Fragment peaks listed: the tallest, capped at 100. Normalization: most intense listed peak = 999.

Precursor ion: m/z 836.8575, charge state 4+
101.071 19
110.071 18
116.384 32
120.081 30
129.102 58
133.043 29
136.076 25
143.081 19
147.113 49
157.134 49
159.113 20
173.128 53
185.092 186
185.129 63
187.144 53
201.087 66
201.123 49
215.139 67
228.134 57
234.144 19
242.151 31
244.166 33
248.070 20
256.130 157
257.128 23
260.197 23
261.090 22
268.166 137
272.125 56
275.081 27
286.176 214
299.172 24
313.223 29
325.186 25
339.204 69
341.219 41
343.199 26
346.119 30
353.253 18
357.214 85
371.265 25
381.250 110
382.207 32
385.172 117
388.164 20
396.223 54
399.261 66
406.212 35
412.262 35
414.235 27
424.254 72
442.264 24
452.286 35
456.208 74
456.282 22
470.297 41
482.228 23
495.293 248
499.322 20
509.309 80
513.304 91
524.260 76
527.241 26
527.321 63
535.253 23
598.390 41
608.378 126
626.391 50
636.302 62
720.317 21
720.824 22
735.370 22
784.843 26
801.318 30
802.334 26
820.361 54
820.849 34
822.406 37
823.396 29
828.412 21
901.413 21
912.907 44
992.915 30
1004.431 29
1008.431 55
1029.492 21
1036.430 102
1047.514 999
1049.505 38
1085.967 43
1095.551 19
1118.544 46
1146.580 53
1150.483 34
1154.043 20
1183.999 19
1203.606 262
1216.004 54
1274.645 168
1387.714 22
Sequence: [Acetyl]-AAAEAANC[Carbamidomethyl]IMEVSC[Carbamidomethyl]GQAESSEKPNAEDM[Oxidation]TSK, confident
Elemental formula: C131H214N38O56S4
Monoisotopic mass: 3343.3949 Da
Explained intensity: 22%
Cleavages seen: 19 of 30
Observed mass: 3343.401 Da
Assignments: 101.071 imm. Q | 129.102 y1-H2O+ | 133.043 imm. C(cam) | 147.113 y1+ | 185.092 b2+ | 228.134 a3+ | 234.144 y2+ | 256.130 b3+ | 385.172 b4+ | 456.208 b5+ | 482.228 y4+ | 527.241 b6+ | 720.317 y13++ | 720.824 y13++ 13C | 784.843 y14++ | 801.318 b8+ | 820.361 y15++ | 912.907 y17++ | 992.915 y18++ | 1004.431 y19-CH4SO++ | 1008.431 y9+ | 1036.430 y19++ | 1085.967 y20++ | 1150.483 y21++ | 1216.004 y22++
Apparently also in the isolation window: AITIAGVPQSVTEC[Carbamidomethyl]VK (2+, m/z 836.95): 185.129 b2+ | 286.176 b3+ | 399.261 b4+ | 406.212 y3+ | 470.297 b5+ | 527.321 b6+ | 535.253 y4+ | 626.391 b7+ | 636.302 y5+ | 735.370 y6+ | 822.406 y7+ | 1047.514 y9+ | 1146.580 y10+ | 1203.606 y11+ | 1274.645 y12+

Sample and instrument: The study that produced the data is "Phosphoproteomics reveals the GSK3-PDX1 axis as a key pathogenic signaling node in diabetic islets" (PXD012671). Species in the dataset: Homo sapiens and Mus musculus. enzyme=trypsin. Spectra from Q Exactive, fragmentation method HCD.